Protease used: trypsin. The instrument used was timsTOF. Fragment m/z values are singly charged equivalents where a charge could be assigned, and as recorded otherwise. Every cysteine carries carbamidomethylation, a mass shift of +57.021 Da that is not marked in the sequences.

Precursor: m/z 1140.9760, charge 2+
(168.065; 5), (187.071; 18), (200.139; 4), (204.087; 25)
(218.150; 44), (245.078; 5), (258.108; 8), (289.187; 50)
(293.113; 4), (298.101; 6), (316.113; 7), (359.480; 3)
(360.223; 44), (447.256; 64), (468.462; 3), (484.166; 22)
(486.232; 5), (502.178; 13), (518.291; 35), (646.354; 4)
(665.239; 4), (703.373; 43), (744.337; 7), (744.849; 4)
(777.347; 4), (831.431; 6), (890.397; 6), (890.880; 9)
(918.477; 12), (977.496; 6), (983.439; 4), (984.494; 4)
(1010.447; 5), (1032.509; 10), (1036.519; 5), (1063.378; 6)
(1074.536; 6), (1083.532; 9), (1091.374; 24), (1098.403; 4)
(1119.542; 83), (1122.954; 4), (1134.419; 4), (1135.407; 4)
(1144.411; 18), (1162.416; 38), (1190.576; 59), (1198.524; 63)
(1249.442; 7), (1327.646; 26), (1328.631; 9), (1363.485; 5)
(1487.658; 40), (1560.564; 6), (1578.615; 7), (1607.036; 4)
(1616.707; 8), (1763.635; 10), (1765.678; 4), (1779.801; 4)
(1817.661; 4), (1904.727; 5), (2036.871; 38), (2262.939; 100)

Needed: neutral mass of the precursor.
The expression (m/z − 1.00728) × 2 evaluates to 2279.937 Da.

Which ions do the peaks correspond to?
mz,ion
218.150,y2 +AK
289.187,y3 +A
360.223,y4 +A
447.256,y5 +S
518.291,y6 +A
646.354,y7 +Q
703.373,y8 +G
831.431,y9 +Q
1032.509,y11 +NS
1119.542,y12 +S
1190.576,y13 +A
1327.646,y14 +H
1487.658,y15 +C
744.337,y15²⁺
1616.707,y16 +E
890.397,y17²⁺ +Y
2036.871,y20 +AGE
245.078,b2 +ED
316.113,b3 +A
502.178,b5 +GE
665.239,b6 +Y
1091.374,b9 +ECH
1162.416,b10 +A
1249.442,b11 +S
1363.485,b12 +N
1763.635,b16
200.139,y2-H2O
298.101,b3-H2O
484.166,b5-H2O
1144.411,b10-H2O
1560.564,b14-H2O
1817.661,b17-NH3
1063.378,a9
1134.419,a10
187.071,int. DA
258.108,int. AGE
293.113,int. EY

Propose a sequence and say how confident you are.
{"EDAGEYECHASNSQGQASAAAK": 0.99}

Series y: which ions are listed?
y2, y3, y4, y5, y6, y7, y8, y9, y11, y12, y13, y14, y15, y16, y17 and y20.